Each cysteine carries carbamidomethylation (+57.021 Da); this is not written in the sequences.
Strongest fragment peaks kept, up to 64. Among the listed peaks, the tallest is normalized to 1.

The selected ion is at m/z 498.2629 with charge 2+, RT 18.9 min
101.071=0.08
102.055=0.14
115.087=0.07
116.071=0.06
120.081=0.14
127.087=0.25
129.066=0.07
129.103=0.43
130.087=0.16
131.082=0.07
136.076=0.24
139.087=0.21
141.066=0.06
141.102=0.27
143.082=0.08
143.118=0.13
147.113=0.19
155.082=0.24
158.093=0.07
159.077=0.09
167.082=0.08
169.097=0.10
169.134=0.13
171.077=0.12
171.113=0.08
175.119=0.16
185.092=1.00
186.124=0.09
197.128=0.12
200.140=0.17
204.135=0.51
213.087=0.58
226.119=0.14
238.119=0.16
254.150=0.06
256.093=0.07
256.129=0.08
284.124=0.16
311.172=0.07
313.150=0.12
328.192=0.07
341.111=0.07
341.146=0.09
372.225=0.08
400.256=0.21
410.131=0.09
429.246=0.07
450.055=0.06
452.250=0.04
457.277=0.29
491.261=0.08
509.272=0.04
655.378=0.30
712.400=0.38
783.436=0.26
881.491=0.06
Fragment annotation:
mz,ion
129.103,y1-18
130.087,y1-17
143.082,a2
147.113,y1
171.077,b2
186.124,y2-18
204.135,y2
226.119,int GAP
256.129,a3
284.124,b3
313.150,a4
328.192,y7^2
341.146,b4
372.225,y4
429.246,y5
655.378,y7
712.400,y8
Best match: GP(ox)P(ox)GIP(ox)GAPGK
Assignment confidence: leaning, 70%
Alternative assignments: none of these [doubtful, 30%]
Neutral mass: 994.511 Da

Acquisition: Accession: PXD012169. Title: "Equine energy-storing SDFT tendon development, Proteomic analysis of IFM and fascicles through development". Derived from Equus caballus. Sample conditions: material: superficial digital flexor tendon fascicles; time: foetus (6-9 months gestation). Digestion: trypsin. Which instrument? Q Exactive.